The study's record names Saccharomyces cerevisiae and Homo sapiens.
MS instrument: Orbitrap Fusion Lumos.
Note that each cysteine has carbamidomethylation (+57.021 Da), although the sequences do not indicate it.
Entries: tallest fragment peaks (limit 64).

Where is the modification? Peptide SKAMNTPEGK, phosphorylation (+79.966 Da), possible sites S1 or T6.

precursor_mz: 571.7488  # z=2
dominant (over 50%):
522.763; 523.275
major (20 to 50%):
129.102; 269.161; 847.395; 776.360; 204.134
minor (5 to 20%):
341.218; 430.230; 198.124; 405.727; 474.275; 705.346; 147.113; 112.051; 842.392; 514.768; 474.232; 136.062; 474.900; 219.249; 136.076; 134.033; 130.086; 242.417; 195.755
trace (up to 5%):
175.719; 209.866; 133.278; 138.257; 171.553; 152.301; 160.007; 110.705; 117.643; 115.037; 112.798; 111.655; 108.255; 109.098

The site turns out to be S1: S(ph)KAMNTPEGK. A fit to y7 at 776.360 and y8 at 847.395 is obtained with S1 and not with T6.

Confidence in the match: 0.99
What each peak is: y1-H2O 129.102; y1-NH3 130.086; y1 147.113; b2-H3PO4 198.124; y2 204.134; b3-H3PO4 269.161; y4 430.230; parent-H3PO4^2 522.763; y7 776.360; y8 847.395